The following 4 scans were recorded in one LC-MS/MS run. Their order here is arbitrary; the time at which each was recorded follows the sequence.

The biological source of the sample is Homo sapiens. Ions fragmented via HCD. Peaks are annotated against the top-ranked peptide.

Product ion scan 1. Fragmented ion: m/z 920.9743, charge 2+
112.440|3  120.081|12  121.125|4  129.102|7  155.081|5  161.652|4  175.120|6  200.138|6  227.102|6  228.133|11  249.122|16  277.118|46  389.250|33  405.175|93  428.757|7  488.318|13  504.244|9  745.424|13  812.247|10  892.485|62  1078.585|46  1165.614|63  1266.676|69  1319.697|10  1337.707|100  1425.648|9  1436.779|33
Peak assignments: 175.12 -> y1 +R; 389.25 -> y3 +TL; 488.32 -> y4 +V; 745.42 -> y6 +QE; 892.49 -> y7 +F; 1078.59 -> y9 +SV; 1165.61 -> y10 +S; 1266.68 -> y11 +T; 1337.71 -> y12 +A; 1436.78 -> y13 +V; 277.12 -> b2 +FE; 405.18 -> b3 +Q; 504.24 -> b4 +V; 1319.70 -> y12-H2O; 249.12 -> a2; 200.14 -> internal-QV-CO; 228.13 -> internal-QV; 120.08 -> imm(F)
Assignment: FEQVATSSVFQEVTLR
Probability: 99%
tR = 52.1 min

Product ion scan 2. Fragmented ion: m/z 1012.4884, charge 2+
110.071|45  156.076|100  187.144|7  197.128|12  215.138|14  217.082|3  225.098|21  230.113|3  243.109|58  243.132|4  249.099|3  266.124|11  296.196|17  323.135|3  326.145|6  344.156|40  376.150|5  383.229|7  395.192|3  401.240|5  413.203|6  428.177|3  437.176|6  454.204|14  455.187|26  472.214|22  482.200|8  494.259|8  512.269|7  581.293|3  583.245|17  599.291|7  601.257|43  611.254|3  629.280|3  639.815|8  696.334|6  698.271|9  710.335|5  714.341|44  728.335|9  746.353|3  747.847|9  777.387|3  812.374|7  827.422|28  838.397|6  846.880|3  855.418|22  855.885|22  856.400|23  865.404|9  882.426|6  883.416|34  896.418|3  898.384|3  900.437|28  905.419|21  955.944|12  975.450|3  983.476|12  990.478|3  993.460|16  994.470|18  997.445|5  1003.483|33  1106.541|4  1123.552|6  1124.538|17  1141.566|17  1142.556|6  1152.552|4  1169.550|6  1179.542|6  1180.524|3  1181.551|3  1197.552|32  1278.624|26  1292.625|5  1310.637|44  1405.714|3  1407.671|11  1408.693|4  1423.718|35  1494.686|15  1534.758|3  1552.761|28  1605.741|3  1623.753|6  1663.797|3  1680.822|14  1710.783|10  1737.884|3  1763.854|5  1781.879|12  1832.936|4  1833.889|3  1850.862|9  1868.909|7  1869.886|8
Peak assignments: 156.08 -> y1 +H; 243.11 -> y2 +S; 344.16 -> y3 +T; 472.21 -> y4 +Q; 601.26 -> y5 +E; 714.34 -> y6 +L; 827.42 -> y7 +L; 1141.57 -> y9 +QW; 1278.62 -> y10 +H; 639.82 -> y10++; 1407.67 -> y11 +E; 1494.69 -> y12 +S; 747.85 -> y12++; 1623.75 -> y13 +E; 812.37 -> y13++; 1710.78 -> y14 +S; 855.89 -> y14++; 905.42 -> y15++ +V; 955.94 -> y16++ +T; 215.14 -> b2 +LT; 401.24 -> b4 +VS; 746.35 -> b7 +ESE; 883.42 -> b8 +H; 1197.55 -> b10 +QW; 1310.64 -> b11 +L; 1423.72 -> b12 +L; 1552.76 -> b13 +E; 1680.82 -> b14 +Q; 1781.88 -> b15 +T; 1868.91 -> b16 +S; 225.10 -> y2-H2O; 326.15 -> y3-H2O; 454.20 -> y4-H2O; 455.19 -> y4-NH3; 583.25 -> y5-H2O; 696.33 -> y6-H2O; 1123.55 -> y9-H2O; 1124.54 -> y9-NH3; 1605.74 -> y13-H2O; 846.88 -> y14-H2O++; 896.42 -> y15-H2O++; 197.13 -> b2-H2O; 296.20 -> b3-H2O; 383.23 -> b4-H2O; 512.27 -> b5-H2O; 865.40 -> b8-H2O; 993.46 -> b9-H2O; 1179.54 -> b10-H2O; 1180.52 -> b10-NH3; 1292.63 -> b11-H2O; 1405.71 -> b12-H2O; 1534.76 -> b13-H2O; 1663.80 -> b14-NH3; 1763.85 -> b15-H2O; 882.43 -> b15-H2O++; 187.14 -> a2; 855.42 -> a8; 1169.55 -> a10; 1003.48 -> p-H2O++; 217.08 -> internal-SE; 230.11 -> internal-QT; 243.13 -> internal-LE; 266.12 -> internal-HQ; 482.20 -> internal-SEHQ; 110.07 -> imm(H); 994.47 -> b9-H2O isotope
Assignment: LTVSESEHQWLLEQTSH
Probability: 99%
tR = 42.4 min

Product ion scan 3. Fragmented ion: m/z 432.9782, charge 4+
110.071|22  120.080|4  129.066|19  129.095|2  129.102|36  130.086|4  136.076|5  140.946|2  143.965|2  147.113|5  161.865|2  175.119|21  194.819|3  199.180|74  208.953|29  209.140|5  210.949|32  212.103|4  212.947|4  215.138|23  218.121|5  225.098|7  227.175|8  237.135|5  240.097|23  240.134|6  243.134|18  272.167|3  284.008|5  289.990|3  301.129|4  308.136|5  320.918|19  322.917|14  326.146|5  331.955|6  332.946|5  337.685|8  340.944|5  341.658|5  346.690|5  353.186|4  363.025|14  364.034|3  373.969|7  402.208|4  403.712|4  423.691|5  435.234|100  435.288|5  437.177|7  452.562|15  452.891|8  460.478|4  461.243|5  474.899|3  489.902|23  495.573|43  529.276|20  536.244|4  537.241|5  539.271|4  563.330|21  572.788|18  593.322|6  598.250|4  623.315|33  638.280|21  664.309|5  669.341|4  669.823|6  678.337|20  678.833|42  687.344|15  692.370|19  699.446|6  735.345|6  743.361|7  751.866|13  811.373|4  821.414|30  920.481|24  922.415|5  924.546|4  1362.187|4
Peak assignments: 175.12 -> y1 +R; 435.23 -> y3 +PY; 218.12 -> y3++; 563.33 -> y4 +K; 692.37 -> y5 +E; 346.69 -> y5++; 821.41 -> y6 +E; 920.48 -> y7 +V; 529.28 -> y8++ +H; 353.19 -> y8+++; 572.79 -> y9++ +S; 623.32 -> y10++ +T; 687.34 -> y11++ +Q; 751.87 -> y12++ +E; 539.27 -> y13+++ +L; 227.18 -> b2 +LL; 337.69 -> y5-H2O++; 402.21 -> y6-H2O++; 678.34 -> y11-H2O++; 678.83 -> y11-NH3++; 199.18 -> a2; 209.14 -> internal-HV-CO; 215.14 -> internal-LE-CO; 225.10 -> internal-SH; 237.14 -> internal-HV; 243.13 -> internal-LE; 308.14 -> internal-TSH-H2O; 326.15 -> internal-TSH; 110.07 -> imm(H); 136.08 -> imm(Y)
Assignment: LLEQTSHVEEKPYR
Probability: 99%
tR = 28.0 min

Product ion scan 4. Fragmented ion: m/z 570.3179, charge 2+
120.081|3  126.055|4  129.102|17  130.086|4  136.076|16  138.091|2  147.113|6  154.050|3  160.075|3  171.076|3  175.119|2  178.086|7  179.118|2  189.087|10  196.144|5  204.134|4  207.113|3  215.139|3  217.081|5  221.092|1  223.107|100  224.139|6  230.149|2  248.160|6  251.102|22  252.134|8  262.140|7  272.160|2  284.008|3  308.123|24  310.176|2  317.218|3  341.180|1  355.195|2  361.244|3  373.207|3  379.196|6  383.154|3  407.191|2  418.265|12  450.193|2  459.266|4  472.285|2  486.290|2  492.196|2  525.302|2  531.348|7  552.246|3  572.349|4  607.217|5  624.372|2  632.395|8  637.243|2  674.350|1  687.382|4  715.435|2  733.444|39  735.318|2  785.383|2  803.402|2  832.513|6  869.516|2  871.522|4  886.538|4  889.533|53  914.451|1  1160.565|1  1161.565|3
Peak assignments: 147.11 -> y1 +K; 248.16 -> y2 +T; 361.24 -> y3 +L; 418.27 -> y4 +G; 531.35 -> y5 +L; 632.40 -> y6 +T; 733.44 -> y7 +T; 832.51 -> y8 +V; 889.53 -> y9 +G; 251.10 -> b2 +SY; 308.12 -> b3 +G; 407.19 -> b4 +V; 129.10 -> y1-H2O; 130.09 -> y1-NH3; 230.15 -> y2-H2O; 715.44 -> y7-H2O; 871.52 -> y9-H2O; 223.11 -> a2; 379.20 -> a4; 215.14 -> internal-TL; 221.09 -> internal-YG; 272.16 -> internal-TLG; 373.21 -> internal-TTLG; 136.08 -> imm(Y)
Assignment: SYGVTTLGLTK
Probability: 99%
tR = 39.5 min